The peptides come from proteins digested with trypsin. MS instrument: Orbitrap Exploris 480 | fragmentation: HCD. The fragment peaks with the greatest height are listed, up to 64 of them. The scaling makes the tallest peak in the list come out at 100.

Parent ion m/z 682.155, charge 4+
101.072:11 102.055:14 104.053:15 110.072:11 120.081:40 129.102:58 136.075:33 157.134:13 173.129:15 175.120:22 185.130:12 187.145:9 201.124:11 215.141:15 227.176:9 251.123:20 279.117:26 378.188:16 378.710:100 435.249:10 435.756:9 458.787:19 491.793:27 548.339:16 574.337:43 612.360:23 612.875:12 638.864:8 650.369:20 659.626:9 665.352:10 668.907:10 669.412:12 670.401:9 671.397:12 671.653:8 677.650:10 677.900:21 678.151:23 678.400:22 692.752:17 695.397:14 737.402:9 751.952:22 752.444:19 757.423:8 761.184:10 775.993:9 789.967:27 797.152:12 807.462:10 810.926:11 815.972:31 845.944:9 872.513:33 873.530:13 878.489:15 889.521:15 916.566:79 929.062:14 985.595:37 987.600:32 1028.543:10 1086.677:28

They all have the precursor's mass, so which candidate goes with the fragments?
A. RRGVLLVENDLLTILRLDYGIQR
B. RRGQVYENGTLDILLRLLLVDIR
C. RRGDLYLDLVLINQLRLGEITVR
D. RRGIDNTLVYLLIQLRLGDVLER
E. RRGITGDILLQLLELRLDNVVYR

Candidate E.

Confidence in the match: very strong, 99%
Assignments:
y(1) +R	175.120
y(5)	650.369
y(7) +LD	878.489
y(9)++ +LR	574.337
y(10)++ +E	638.864
y(11)++ +L	695.397
y(12)++ +L	751.952
y(13)++ +Q	815.972
y(14)++ +L	872.513
y(15)++ +L	929.062
y(16)++ +I	985.595
b(7)++	378.710
b(8)++ +I	435.249
b(9)++ +L	491.793
b(10)++ +L	548.339
b(11)++ +Q	612.360
b(12)++ +L	668.907
b(14)++ +LE	789.967
b(18)+++	692.752
y(13)-NH3++	807.462
p-H2O++++	677.650
p-NH3++++	677.900
internal-IT-CO	187.145
internal-IT	215.141
internal-IL	227.176
imm Q	101.072
imm E	102.055
imm Y	136.075
b(12)++ M+1	669.412
p-NH3++++ M+1	678.151
p-NH3++++ M+2	678.400